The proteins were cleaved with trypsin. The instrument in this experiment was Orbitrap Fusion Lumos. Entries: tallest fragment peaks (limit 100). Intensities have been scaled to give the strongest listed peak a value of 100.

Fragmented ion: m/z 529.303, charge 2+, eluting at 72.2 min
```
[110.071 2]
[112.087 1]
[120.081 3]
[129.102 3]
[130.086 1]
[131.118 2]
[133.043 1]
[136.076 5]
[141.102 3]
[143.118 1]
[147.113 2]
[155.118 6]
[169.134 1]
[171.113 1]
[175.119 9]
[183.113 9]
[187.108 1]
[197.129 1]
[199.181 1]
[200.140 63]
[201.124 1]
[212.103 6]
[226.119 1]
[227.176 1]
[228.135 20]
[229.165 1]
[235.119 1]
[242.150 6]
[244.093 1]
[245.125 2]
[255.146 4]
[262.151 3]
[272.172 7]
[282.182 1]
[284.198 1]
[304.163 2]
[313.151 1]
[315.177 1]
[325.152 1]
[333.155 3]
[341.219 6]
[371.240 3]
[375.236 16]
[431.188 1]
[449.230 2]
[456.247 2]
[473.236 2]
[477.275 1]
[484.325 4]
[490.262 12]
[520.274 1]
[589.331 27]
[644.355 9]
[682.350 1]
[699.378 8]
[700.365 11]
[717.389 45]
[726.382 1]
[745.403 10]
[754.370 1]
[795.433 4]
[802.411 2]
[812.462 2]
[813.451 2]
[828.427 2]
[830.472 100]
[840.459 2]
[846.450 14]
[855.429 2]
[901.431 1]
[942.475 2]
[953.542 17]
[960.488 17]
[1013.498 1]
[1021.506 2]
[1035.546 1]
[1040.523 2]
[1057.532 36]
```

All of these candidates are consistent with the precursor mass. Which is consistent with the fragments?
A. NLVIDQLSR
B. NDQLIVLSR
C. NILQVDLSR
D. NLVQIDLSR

It's C: NILQVDLSR. The number of matched b and y ions is 5 for A, 3 for B, 9 for C and 6 for D.

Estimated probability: 99%
Fragment ions: 112.09 = immonium R-NH3; 175.12 = y1+; 183.11 = internal LS-H2O; 199.18 = internal IL-CO; 200.14 = a2+; 201.12 = internal LS; 227.18 = internal IL; 228.14 = b2+; 242.15 = internal LQ; 245.13 = y2-NH3+; 262.15 = y2+; 341.22 = b3+; 375.24 = y3+; 456.25 = internal LQVD; 473.24 = y4-NH3+; 490.26 = y4+; 589.33 = y5+; 699.38 = y6-H2O+; 700.37 = y6-NH3+; 717.39 = y6+; 812.46 = y7-H2O+; 813.45 = y7-NH3+; 830.47 = y7+